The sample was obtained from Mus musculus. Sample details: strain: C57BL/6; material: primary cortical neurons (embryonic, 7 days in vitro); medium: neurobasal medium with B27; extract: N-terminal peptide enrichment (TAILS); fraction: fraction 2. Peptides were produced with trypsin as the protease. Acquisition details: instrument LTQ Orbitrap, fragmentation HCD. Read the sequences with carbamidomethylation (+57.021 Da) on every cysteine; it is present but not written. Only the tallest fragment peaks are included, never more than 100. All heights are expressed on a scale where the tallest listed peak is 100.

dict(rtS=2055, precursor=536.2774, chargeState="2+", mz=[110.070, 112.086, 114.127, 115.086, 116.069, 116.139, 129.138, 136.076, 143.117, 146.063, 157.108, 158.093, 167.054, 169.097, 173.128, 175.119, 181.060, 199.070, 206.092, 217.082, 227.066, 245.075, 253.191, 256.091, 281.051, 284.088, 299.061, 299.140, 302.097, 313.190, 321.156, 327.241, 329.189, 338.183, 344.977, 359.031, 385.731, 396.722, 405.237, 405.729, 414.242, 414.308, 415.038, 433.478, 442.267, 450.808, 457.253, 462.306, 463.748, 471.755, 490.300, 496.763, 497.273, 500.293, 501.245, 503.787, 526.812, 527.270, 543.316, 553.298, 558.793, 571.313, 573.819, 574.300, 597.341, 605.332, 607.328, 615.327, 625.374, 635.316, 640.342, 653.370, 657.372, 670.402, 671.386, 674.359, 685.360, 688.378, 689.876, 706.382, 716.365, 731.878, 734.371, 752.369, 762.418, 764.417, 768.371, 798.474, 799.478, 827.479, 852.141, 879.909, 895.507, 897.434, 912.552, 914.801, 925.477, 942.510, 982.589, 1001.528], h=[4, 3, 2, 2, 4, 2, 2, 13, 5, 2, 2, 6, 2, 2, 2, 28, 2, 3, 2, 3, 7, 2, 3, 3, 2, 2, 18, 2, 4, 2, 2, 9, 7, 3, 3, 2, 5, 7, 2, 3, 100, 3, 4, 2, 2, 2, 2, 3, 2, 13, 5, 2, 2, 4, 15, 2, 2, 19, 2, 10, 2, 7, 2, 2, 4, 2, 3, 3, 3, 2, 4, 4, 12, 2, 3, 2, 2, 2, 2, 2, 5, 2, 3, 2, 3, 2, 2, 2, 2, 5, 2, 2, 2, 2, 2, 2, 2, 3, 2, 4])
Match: EDGLK(me2)YYR
Chance of being right: 0.90
Modified residues: dimethylation on K5
Molecular formula: C49H74N12O15
Calculated monoisotopic mass: 1070.5397 Da
Explained intensity: 63%
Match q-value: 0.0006
Taxon: Mus musculus
Ions assigned: y1 (175.12); y2 (338.18); y3 (501.25); y4 (657.37); y4(2+) (329.19); y5(2+) (385.73); y6 (827.48); y6(2+) (414.24); y7 (942.51); y7(2+) (471.76); b2 (245.08); b3 (302.10); b5 (571.31); b6 (734.37); b7 (897.43); y1-H2O (157.11); y1-NH3 (158.09); y2-NH3 (321.16); y4-NH3 (640.34); y6-NH3(2+) (405.73); y7-NH3 (925.48); b2-H2O (227.07); b3-H2O (284.09); b5-H2O (553.30); b6-H2O (716.37); a2 (217.08); a5 (543.32); parent-H2O(2+) (527.27); int. GLK(me2) (327.24); int. DGLK(me2) (442.27); int. GLK(me2)Y (490.30); immonium R-NH3 (112.09); immonium Y (136.08)